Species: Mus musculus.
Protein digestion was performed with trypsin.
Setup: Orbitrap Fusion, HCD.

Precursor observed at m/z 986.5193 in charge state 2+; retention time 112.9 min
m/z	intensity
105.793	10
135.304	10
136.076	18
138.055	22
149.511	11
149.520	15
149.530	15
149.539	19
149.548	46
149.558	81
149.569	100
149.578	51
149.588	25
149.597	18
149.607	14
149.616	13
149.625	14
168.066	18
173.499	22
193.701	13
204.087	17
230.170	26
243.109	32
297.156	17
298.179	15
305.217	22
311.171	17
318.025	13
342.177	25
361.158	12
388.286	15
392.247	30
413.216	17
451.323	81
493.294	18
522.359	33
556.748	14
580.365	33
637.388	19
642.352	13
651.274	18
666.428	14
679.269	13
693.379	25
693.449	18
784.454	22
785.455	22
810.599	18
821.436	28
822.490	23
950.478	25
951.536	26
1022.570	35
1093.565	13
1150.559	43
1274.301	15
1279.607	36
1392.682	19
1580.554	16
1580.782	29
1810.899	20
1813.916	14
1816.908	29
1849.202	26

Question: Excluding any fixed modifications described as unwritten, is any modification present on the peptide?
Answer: Reportable modification: yes; a TMTpro tag on the N-terminus and a TMTpro tag on K12.

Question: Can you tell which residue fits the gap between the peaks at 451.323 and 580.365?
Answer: The separation is 129.042, consistent with glutamate (E) at residue mass 129.043.

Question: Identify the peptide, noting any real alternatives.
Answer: [TMTpro]-STAEQEAEELEK[TMTpro] (firm, 99%)

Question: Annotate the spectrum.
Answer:
- 305.22: intact tag
- 392.25: b(1)
- 451.32: y(1)
- 493.29: b(2)
- 580.37: y(2)
- 693.38: b(4)
- 693.45: y(3)
- 821.44: b(5)
- 822.49: y(4)
- 950.48: b(6)
- 951.54: y(5)
- 1022.57: y(6)
- 1150.56: b(8)
- 1279.61: b(9)
- 1392.68: b(10)
- 1580.78: y(11)